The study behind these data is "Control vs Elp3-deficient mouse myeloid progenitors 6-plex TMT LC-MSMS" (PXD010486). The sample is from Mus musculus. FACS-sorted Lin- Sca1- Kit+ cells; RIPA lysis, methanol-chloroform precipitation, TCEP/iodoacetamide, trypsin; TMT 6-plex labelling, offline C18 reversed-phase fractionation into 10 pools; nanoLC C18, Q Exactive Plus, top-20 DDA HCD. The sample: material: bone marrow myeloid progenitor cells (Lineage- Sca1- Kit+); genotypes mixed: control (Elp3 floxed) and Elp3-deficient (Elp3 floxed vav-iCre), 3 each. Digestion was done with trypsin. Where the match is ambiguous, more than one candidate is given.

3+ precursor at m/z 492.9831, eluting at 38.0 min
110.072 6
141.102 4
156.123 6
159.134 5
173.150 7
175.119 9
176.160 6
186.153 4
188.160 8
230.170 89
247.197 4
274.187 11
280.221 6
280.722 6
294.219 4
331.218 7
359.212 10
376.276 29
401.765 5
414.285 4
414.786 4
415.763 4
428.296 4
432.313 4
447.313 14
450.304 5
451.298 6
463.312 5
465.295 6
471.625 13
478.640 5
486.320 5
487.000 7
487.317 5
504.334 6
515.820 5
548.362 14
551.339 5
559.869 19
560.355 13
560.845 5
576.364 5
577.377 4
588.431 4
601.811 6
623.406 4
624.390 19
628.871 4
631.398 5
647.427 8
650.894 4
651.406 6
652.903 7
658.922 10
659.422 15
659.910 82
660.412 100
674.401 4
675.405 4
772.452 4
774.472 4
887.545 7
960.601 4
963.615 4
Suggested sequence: (tmt)-EGGK(tmt)VTAK(tmt) (95%)
Molecular formula: C57[13C]12H120N13[15N]3O18 | Explained intensity: 30% | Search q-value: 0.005 | Measured neutral mass: 1475.927 Da | Residues the ladder does not order: G2-K4
Fragment assignments:
376.276  y1+
447.313  y2+
548.362  y3+
647.427  y4+
559.869  y7++
359.212  b1+
415.763  b4++
465.295  b5++
515.820  b6++
551.339  b7++
331.218  a1+
230.170  cleaved tag